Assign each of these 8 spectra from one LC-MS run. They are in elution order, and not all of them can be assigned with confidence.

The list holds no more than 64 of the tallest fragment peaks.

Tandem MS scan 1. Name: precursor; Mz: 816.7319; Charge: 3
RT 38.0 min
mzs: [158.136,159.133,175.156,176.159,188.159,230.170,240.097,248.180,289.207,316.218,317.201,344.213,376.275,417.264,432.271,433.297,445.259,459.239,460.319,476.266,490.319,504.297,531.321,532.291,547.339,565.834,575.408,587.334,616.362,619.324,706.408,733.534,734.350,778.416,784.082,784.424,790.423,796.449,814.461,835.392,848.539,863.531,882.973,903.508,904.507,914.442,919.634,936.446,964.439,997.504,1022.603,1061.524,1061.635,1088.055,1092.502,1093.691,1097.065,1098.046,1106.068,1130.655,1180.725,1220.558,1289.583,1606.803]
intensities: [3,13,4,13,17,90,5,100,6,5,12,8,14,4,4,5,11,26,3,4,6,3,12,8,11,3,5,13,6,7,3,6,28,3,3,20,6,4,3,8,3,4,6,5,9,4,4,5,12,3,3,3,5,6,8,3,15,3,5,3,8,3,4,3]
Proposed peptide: (+229.16)-VDFMET(+79.97)ENSS(+79.97)SVK(+229.16)K(+229.16) (prob. 50%); alternatively (+229.16)-VDFMET(+79.97)ENS(+79.97)SSVK(+229.16)K(+229.16) (prob. 20%); alternatively (+229.16)-VDFMETENS(+79.97)S(+79.97)SVK(+229.16)K(+229.16) (prob. 20%)
The peaks do not settle the modification site.
Matched peaks under the best match: 230.170 is intact tag, 376.275 is y1, 460.319 is y4++, 587.334 is y6++, 733.534 is y2, 919.634 is y4

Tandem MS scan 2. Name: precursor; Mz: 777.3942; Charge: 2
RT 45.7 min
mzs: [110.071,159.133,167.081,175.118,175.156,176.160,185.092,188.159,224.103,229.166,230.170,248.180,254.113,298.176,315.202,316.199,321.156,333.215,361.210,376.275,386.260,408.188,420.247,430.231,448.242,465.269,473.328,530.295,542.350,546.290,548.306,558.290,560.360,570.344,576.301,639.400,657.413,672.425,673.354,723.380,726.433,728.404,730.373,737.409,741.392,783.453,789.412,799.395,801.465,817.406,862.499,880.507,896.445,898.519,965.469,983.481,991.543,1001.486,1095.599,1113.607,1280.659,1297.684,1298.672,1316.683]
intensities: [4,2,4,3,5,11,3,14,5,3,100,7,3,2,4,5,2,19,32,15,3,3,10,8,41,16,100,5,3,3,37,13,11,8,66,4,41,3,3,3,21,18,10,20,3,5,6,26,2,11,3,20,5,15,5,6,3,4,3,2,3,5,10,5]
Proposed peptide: (+229.16)-MSQPGS(+79.97)PSPK(+229.16) (prob. 99%)
Modifications: a TMT 6/10/11-plex tag on the N-terminus, phosphorylation on S6 and a TMT 6/10/11-plex tag on K10
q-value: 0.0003
Matched peaks: 167.081 is internal PS-H2O, 185.092 is internal PS, 230.170 is intact tag, 333.215 is a1, 361.210 is b1, 376.275 is y1, 420.247 is a2, 430.231 is b2-H2O, 448.242 is b2, 473.328 is y2, 542.350 is y3-H2O, 548.306 is a3, 558.290 is b3-H2O, 560.360 is y3, 576.301 is b3, 639.400 is y4-H2O, 657.413 is y4, 673.354 is b4, 726.433 is y5-H3PO4, 728.404 is precursor-H3PO4++, 730.373 is b5, 783.453 is y6-H3PO4, 799.395 is b6-H3PO4, 880.507 is y7-H3PO4, 896.445 is b7-H3PO4, 983.481 is b8-H3PO4, 1095.599 is y9-H3PO4

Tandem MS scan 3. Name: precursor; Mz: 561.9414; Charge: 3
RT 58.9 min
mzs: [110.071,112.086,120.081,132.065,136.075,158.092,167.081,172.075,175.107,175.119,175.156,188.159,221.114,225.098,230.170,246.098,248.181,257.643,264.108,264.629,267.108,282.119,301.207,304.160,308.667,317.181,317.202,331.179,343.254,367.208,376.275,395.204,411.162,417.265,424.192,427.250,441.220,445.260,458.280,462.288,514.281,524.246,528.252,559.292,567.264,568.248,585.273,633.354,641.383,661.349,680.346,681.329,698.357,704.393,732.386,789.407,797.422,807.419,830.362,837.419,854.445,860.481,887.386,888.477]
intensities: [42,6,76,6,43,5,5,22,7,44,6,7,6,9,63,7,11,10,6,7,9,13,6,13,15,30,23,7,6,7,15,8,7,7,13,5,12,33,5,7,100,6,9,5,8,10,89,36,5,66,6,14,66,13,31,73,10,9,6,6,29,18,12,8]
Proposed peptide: (+229.16)-SQS(+79.97)FAGVLGSHER (prob. 99%)
Modifications: a TMT 6/10/11-plex tag on the N-terminus and phosphorylation on S3
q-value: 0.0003
Matched peaks: 110.071 is H immonium, 112.086 is R-NH3 immonium, 120.081 is F immonium, 158.092 is y1-NH3, 175.119 is y1, 221.114 is y3++, 225.098 is internal SH, 230.170 is intact tag, 264.108 is internal GSH-H2O, 264.629 is y4++, 267.108 is internal HE, 282.119 is internal GSH, 304.160 is y2, 317.202 is b1, 395.204 is internal LGSH, 411.162 is internal GSHE, 417.265 is a2, 424.192 is y3-NH3, 427.250 is b2-H2O, 441.220 is y3, 445.260 is b2, 514.281 is b3-H3PO4, 528.252 is y4, 567.264 is y5-H2O, 568.248 is y5-NH3, 585.273 is y5, 661.349 is b4-H3PO4, 680.346 is y6-H2O, 681.329 is y6-NH3, 698.357 is y6, 732.386 is b5-H3PO4, 789.407 is b6-H3PO4, 797.422 is y7, 830.362 is b5, 837.419 is y8-NH3, 854.445 is y8, 887.386 is b6, 888.477 is b7-H3PO4

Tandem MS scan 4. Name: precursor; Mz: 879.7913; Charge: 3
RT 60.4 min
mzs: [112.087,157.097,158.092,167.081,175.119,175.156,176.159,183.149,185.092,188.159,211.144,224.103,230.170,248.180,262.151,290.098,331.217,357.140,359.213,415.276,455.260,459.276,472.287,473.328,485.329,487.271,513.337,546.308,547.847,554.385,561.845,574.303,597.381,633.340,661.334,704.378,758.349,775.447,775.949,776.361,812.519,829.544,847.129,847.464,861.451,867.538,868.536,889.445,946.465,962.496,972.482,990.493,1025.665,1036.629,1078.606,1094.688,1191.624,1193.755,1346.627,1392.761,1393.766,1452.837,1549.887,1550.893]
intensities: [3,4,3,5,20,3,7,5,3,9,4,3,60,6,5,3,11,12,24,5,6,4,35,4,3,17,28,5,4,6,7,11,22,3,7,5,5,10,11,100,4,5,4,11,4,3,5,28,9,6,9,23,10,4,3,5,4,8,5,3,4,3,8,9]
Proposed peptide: (+229.16)-EQSSDLTPSGDVS(+79.97)PVK(+229.16)PLSR (prob. 99%)
Modifications: a TMT 6/10/11-plex tag on the N-terminus, phosphorylation on S13 and a TMT 6/10/11-plex tag on K16
Matched peaks: 112.087 is R-NH3 immonium, 157.097 is internal PS-CO, 158.092 is y1-NH3, 167.081 is internal PS-H2O, 175.119 is y1, 183.149 is internal PL-CO, 185.092 is internal PS, 211.144 is internal PL, 230.170 is intact tag, 262.151 is y2, 290.098 is internal SSD, 331.217 is a1, 357.140 is internal PSGD, 359.213 is b1, 415.276 is y5++, 455.260 is y4-NH3, 459.276 is a2, 472.287 is y4, 487.271 is b2, 513.337 is y7++, 546.308 is a3, 547.847 is y8-H3PO4++, 554.385 is internal PVK(+229.16), 574.303 is b3, 597.381 is y9-H3PO4++, 633.340 is a4, 661.334 is b4, 758.349 is b5-H2O, 775.447 is y13-H3PO4++, 775.949 is y13-H3PO4++ isotope, 776.361 is b5, 812.519 is y5-NH3, 829.544 is y5, 847.129 is precursor-H3PO4+++, 847.464 is precursor-H3PO4+++ isotope, 861.451 is a6, 889.445 is b6, 962.496 is a7, 972.482 is b7-H2O, 990.493 is b7, 1025.665 is y7, 1094.688 is y8-H3PO4, 1193.755 is y9-H3PO4, 1346.627 is b11, 1452.837 is y12-H3PO4, 1549.887 is y13-H3PO4, 1550.893 is y13-H3PO4 isotope

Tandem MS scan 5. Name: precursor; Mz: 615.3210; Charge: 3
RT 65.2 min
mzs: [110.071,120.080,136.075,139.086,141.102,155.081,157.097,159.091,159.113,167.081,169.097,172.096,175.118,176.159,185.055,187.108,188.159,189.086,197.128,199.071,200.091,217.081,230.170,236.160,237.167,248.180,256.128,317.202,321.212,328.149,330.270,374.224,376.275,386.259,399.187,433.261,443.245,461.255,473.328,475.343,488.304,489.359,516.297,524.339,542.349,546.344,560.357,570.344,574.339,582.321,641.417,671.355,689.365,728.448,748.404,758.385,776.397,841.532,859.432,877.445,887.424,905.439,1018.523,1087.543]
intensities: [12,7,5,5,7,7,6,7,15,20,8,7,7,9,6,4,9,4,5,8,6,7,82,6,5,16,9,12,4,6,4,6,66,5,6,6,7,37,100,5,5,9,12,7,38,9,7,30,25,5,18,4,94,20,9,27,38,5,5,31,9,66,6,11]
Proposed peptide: (+229.16)-SGSLDSELSVS(+79.97)PK(+229.16) (prob. 98%)
Modifications: a TMT 6/10/11-plex tag on the N-terminus, phosphorylation on S11 and a TMT 6/10/11-plex tag on K13
Matched peaks: 159.113 is internal SV-CO, 169.097 is internal SV-H2O, 187.108 is internal SV, 189.086 is internal SE-CO, 199.071 is internal SE-H2O, 217.081 is internal SE, 230.170 is intact tag, 237.167 is y2++, 317.202 is b1, 321.212 is y4-H3PO4++, 374.224 is b2, 376.275 is y1, 433.261 is a3, 443.245 is b3-H2O, 461.255 is b3, 473.328 is y2, 542.349 is y3-H3PO4, 546.344 is a4, 574.339 is b4, 641.417 is y4-H3PO4, 671.355 is b5-H2O, 689.365 is b5, 728.448 is y5-H3PO4, 748.404 is a6, 758.385 is b6-H2O, 776.397 is b6, 841.532 is y6-H3PO4, 877.445 is a7, 887.424 is b7-H2O, 905.439 is b7, 1018.523 is b8, 1087.543 is b9-H2O

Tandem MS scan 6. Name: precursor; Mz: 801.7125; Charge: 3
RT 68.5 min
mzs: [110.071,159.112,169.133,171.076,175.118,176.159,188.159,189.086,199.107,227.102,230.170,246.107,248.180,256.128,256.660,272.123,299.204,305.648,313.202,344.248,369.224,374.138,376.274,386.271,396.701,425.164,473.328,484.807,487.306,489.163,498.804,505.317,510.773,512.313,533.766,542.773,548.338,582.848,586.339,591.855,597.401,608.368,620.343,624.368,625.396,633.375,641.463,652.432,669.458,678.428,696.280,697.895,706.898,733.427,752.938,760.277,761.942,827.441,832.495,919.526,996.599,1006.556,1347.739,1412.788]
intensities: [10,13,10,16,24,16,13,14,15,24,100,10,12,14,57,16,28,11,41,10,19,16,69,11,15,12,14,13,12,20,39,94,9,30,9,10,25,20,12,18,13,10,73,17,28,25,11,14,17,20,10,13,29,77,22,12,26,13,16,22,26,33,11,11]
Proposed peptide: (+229.16)-RGS(+79.97)IS(+79.97)SM(+15.99)SSVSSVLDEK(+229.16) (prob. 80%); alternatively (+229.16)-RGS(+79.97)ISSM(+15.99)S(+79.97)SVSSVLDEK(+229.16) (prob. 5%); alternatively (+229.16)-RGS(+79.97)ISS(+79.97)M(+15.99)SSVSSVLDEK(+229.16) (prob. 5%); alternatively (+229.16)-RGS(+79.97)ISSM(+15.99)SS(+79.97)VSSVLDEK(+229.16) (prob. 5%)
The peaks do not settle the modification site.
Matched peaks under the best match: 230.170 is intact tag, 256.660 is b3-H3PO4++, 305.648 is b3++, 313.202 is b4-H3PO4++, 376.274 is y1, 386.271 is b1, 396.701 is b5-H3PO4++, 487.306 is y2-H2O, 505.317 is y2, 512.313 is b3-H3PO4, 620.343 is y3, 625.396 is b4-H3PO4, 733.427 is y4, 832.495 is y5, 919.526 is y6, 1006.556 is y7

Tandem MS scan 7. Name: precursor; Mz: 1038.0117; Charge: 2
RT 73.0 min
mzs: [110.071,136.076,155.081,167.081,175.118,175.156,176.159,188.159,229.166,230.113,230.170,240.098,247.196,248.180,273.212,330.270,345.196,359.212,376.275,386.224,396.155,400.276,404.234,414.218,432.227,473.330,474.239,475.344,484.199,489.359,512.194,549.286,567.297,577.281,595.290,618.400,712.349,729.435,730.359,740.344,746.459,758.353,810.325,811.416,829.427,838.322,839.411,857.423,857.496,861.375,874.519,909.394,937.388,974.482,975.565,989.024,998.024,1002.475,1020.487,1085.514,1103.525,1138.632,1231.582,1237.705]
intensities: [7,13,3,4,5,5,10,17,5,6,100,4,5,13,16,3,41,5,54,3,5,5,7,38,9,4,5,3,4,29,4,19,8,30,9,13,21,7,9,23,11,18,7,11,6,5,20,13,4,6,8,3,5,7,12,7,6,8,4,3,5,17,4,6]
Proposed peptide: (+229.16)-DS(+79.97)YYVYTQQELK(+229.16) (prob. 99%)
Modifications: a TMT 6/10/11-plex tag on the N-terminus, phosphorylation on S2 and a TMT 6/10/11-plex tag on K12
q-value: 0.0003
Matched peaks: 136.076 is Y immonium, 230.113 is internal TQ, 230.170 is intact tag, 345.196 is b1, 376.275 is y1, 414.218 is b2-H3PO4, 484.199 is a2, 489.359 is y2, 512.194 is b2, 577.281 is b3-H3PO4, 618.400 is y3, 729.435 is y4-NH3, 740.344 is b4-H3PO4, 746.459 is y4, 810.325 is a4, 838.322 is b4, 839.411 is b5-H3PO4, 857.496 is y5-NH3, 874.519 is y5, 909.394 is a5, 937.388 is b5, 975.565 is y6, 989.024 is precursor-H3PO4++, 1002.475 is b6-H3PO4, 1103.525 is b7-H3PO4, 1138.632 is y7, 1231.582 is b8-H3PO4, 1237.705 is y8

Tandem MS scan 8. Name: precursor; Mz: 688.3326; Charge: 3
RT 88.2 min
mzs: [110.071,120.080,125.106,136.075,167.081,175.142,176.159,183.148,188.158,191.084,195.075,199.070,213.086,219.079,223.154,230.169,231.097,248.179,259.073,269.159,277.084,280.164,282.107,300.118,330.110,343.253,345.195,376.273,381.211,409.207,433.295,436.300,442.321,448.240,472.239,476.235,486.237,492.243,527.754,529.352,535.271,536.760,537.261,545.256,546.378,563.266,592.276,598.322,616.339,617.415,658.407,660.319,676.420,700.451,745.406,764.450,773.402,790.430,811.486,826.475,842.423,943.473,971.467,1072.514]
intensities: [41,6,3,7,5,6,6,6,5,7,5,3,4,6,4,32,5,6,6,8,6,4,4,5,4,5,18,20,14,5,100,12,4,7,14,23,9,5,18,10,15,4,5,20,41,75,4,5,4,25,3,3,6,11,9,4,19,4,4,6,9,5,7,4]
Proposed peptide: (+229.16)-DMSPLS(+79.97)ETEM(+15.99)ALGK(+229.16) (prob. 95%)
Modifications: a TMT 6/10/11-plex tag on the N-terminus, phosphorylation on S6, oxidation on M10 and a TMT 6/10/11-plex tag on K14
Matched peaks: 191.084 is internal MS-CO, 213.086 is internal ET-H2O, 219.079 is internal MS, 230.169 is intact tag, 231.097 is internal ET, 259.073 is internal EM(+15.99)-H2O, 277.084 is internal EM(+15.99), 345.195 is b1, 376.273 is y1, 433.295 is y2, 448.240 is a2, 476.235 is b2, 529.352 is y3-NH3, 535.271 is a3, 545.256 is b3-H2O, 546.378 is y3, 563.266 is b3, 617.415 is y4, 660.319 is b4, 700.451 is y5-CH4SO, 745.406 is a5, 764.450 is y5, 773.402 is b5, 842.423 is b6-H3PO4, 971.467 is b7-H3PO4, 1072.514 is b8-H3PO4

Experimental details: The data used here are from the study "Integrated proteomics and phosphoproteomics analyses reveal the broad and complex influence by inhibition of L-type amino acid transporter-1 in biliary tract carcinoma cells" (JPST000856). organism=Homo sapiens. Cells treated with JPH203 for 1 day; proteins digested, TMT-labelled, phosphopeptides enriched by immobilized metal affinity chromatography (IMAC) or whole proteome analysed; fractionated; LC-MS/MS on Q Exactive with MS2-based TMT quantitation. enzyme=trypsin. The data come from Q Exactive.